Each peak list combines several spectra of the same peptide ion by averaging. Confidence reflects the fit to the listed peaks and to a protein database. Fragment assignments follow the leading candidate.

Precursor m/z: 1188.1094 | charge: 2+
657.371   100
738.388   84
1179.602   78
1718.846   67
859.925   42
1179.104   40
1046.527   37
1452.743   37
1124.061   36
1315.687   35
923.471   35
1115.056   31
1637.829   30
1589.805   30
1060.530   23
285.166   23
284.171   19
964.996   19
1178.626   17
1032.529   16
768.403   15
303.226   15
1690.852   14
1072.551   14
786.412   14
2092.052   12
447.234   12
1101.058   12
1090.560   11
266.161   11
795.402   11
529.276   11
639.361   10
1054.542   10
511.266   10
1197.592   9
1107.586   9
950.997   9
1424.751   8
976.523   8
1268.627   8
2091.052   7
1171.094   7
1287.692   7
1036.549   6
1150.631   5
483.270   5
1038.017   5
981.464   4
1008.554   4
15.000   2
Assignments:
mz,ion
284.171,y2+
447.234,y3+
657.371,y5+
786.412,y6+
1060.530,y8+
1197.592,y9+
1268.627,y10+
1637.829,y14+
2091.052,y18+
285.166,b3+
738.388,b7+
923.471,b9+
1036.549,b10+
1107.586,b11+
1178.626,b12+
1315.687,b13+
1452.743,b14+
1589.805,b15+
795.402,b15++
1718.846,b16+
859.925,b16++
964.996,b18++
2092.052,b19+
1046.527,b19++
1115.056,b20++
266.161,y2-H2O+
768.403,y6-H2O+
1090.560,b11-NH3+
1038.017,b19-NH3++
1008.554,a10+
1150.631,a12+
1287.692,a13+
1424.751,a14+
1690.852,a16+
1179.104,p-H2O++
1179.602,p-NH3++
511.266,int(PLYH)
Peptide call: GARPQIDANLAAHHHEPLYHK, probability 0.99
Source protein: Amino-acid acetyltransferase (argA, P0A6C5) | Organism: Escherichia coli | Order not fixed by the main ion series: G1-R3, P4-D7, A8-N9, P17-L18

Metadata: Sample from Escherichia coli. Fragmentation | HCD.